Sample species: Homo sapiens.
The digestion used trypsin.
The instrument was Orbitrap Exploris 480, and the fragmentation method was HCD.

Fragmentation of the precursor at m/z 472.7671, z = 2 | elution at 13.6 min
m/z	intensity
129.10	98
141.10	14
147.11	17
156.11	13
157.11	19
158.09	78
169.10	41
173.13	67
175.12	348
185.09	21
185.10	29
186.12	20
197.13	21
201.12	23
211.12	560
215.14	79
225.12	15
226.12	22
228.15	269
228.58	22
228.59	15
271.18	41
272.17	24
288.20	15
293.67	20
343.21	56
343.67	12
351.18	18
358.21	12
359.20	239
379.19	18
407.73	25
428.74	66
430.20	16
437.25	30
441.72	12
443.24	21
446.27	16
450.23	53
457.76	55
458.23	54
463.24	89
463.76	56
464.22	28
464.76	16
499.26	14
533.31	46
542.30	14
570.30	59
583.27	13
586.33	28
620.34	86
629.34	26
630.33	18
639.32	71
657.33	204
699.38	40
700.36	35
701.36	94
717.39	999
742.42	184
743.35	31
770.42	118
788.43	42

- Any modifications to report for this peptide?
  No.

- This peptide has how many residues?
  9 amino acid residues.

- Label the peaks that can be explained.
  175.12 [y1], 288.20 [y2], 446.27 [y4], 533.31 [y5], 620.34 [y6], 717.39 [y7], 359.20 [y7²⁺], 437.25 [y8²⁺], 228.15 [b2], 499.26 [b5], 570.30 [b6], 657.33 [b7], 770.42 [b8], 157.11 [y1-H2O], 158.09 [y1-NH3], 271.18 [y2-NH3], 358.21 [y3-NH3], 699.38 [y7-H2O], 700.36 [y7-NH3], 428.74 [y8-NH3²⁺], 211.12 [b2-NH3], 639.32 [b7-H2O], 542.30 [a6], 629.34 [a7], 742.42 [a8], 463.76 [precursor-H2O²⁺], 173.13 [int SI-CO], 185.09 [int PS], 201.12 [int SI], 430.20 [int PSSAS]

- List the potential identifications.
  ARPSSASIR
Probability correct: 99%

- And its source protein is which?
  ELAV-like protein 4 (ELAVL4, P26378), residues 127 to 135 (not unique: other genes encoding it, 2).

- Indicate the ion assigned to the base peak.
  For m/z 717.39, the assignment is y7: the last 7 residues (PSSASIR), charge 1+.

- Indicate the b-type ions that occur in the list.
  b2, b5, b6, b7 and b8.

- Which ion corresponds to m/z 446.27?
  The peak at m/z 446.27 belongs to y4, i.e. the last 4 residues (ASIR), charge 1+.